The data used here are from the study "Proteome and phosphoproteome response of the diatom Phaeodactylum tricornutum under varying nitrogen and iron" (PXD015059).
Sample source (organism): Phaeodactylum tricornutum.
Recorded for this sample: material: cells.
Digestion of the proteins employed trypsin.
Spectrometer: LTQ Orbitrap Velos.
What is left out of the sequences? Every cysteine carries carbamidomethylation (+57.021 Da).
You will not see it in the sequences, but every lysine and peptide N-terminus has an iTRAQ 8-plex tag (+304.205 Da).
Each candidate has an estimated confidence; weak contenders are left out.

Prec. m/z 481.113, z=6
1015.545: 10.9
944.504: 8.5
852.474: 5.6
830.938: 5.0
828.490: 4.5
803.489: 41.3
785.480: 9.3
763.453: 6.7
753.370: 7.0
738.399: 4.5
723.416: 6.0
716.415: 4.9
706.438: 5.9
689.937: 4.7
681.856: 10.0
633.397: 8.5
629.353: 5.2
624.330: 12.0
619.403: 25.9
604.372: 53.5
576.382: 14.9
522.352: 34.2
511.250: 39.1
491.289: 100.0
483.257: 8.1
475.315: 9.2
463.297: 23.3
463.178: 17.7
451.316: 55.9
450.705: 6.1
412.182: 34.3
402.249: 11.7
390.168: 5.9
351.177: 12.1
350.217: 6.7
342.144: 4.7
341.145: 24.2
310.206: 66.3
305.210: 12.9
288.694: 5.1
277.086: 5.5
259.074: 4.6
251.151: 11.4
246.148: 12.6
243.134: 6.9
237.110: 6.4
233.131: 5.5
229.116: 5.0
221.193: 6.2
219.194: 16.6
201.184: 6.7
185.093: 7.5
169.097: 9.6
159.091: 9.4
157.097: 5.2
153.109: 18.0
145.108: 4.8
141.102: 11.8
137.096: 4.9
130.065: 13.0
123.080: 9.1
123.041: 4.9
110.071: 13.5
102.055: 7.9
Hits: {"WLPAGDAVLEM(+15.99)IVLHLPSPAK": "99%"}
Modifications: oxidation on M11; Elemental formula: C120[13C]14H217N31[15N]2O34S; Monoisotopic mass: 2880.6397 Da; Bond coverage: 12 of 20; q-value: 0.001; Protein match: Tr-type G domain-containing protein (PTTT1_LOCUS10886, A0A8J9X1A3); Taxon: Phaeodactylum tricornutum; Neutral mass: 2880.634 Da; Stretches of unproven order: P3-D6, V8-E10, V13-L16
Fragment matches: imm. E (102.06), imm. H (110.07), PA-CO internal (141.10), PS-CO internal (157.10), imm. W (159.09), PA internal (169.10), PS internal (185.09), LE internal (243.13), LH internal (251.15), EM(+15.99)-H2O internal (259.07), EM(+15.99) internal (277.09), cleaved tag (305.21), y3²⁺ (310.21), PAGD internal (341.15), VLH internal (350.22), LEM(+15.99) internal (390.17), y5²⁺ (402.25), PAGDA internal (412.18), y1 (451.32), a1 (463.30), b1 (491.29), PAGDAV internal (511.25), y2 (522.35), a2 (576.38), b2 (604.37), y3 (619.40), y9²⁺ (633.40), y10²⁺ (689.94), y4 (706.44), y11²⁺ (763.45), y5-H2O (785.48), y5 (803.49), b6 (944.50), b7 (1015.55)